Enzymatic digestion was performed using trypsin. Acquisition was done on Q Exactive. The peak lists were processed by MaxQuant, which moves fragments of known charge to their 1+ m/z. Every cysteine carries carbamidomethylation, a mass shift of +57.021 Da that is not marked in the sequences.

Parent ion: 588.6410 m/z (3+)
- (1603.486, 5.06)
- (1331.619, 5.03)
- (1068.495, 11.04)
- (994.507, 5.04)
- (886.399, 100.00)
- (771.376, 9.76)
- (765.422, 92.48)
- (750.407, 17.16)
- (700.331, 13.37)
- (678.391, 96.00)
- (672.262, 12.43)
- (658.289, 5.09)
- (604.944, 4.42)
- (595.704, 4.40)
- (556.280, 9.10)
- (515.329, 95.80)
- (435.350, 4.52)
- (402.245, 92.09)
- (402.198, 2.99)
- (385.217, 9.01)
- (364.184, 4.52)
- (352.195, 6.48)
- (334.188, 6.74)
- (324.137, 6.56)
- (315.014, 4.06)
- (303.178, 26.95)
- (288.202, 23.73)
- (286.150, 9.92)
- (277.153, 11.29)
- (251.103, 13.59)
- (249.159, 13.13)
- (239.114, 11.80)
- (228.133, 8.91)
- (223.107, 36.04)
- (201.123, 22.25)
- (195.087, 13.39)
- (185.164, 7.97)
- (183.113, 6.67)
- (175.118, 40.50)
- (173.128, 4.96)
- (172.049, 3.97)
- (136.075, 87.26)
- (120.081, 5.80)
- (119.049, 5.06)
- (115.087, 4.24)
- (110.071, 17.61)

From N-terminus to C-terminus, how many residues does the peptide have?
16 residues long.

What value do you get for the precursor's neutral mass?
In daltons, 1762.901, from (m/z − 1.00728) × 3.

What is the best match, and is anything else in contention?
ITHGFSGADLSYIVQR, probability 0.99

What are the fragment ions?
imm(H) = 110.071, imm(F) = 120.081, imm(Y) = 136.075, int. LS-CO = 173.128, y1 = 175.118, int. LS-H2O = 183.113, int. HG = 195.087, int. LS = 201.123, int. SY-CO = 223.107, int. VQ = 228.133, int. TH = 239.114, int. YI-CO = 249.159, int. SY = 251.103, int. YI = 277.153, y2-NH3 = 286.150, y2 = 303.178, b3-H2O = 334.188, b3 = 352.195, int. LSY = 364.184, y3-NH3 = 385.217, y3 = 402.245, y4 = 515.329, b5 = 556.280, y5 = 678.391, b7 = 700.331, y6 = 765.422, b8 = 771.376, b9 = 886.399, b11-H2O = 1068.495

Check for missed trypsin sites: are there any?
No.

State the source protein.
AAA family ATPase (DASC09_051780, A0AAV5QSQ0, Saccharomycopsis crataegensis), residues 689 to 704.

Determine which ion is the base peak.
m/z 886.399 is due to b9, that is, the first 9 residues (ITHGFSGAD), charge 1+.

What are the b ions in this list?
b3, b5, b7, b8 and b9.